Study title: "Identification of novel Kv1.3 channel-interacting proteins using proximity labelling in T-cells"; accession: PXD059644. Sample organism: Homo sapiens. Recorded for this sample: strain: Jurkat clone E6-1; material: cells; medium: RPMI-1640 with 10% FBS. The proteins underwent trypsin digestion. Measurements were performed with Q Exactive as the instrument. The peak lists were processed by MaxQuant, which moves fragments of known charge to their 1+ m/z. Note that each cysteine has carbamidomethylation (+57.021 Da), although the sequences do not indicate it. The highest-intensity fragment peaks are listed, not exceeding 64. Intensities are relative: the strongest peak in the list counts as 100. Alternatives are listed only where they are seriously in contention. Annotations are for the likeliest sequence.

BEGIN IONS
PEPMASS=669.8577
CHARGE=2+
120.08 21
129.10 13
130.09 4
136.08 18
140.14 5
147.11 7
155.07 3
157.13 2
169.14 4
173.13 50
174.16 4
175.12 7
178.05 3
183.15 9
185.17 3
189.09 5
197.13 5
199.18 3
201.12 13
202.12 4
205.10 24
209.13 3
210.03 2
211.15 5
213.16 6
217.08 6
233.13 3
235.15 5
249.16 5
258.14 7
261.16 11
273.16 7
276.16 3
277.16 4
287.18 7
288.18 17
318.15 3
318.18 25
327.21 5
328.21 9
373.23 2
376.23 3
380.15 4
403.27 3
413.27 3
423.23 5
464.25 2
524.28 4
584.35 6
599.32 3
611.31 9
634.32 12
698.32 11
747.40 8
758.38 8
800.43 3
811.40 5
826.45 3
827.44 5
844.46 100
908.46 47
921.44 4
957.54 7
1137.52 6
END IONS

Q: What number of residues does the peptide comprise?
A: The peptide is 12 residues long.

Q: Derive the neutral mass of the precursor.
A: 1337.701 Da; that is (m/z − 1.00728) times 2.

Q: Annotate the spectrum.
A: 175.12 y1 +R; 464.25 y4 +TST; 698.32 y6 +SM[Oxidation]; 811.40 y7 +L; 908.46 y8 +P; 205.10 b2 +FG; 318.18 b3 +L; 634.32 y6-CH4SO; 747.40 y7-CH4SO; 844.46 y8-CH4SO; 957.54 y9-CH4SO; 120.08 imm F

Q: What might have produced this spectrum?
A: FGLLPLSM[Oxidation]TSTR
Confidence in the match: secure, 99%

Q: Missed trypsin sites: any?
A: None.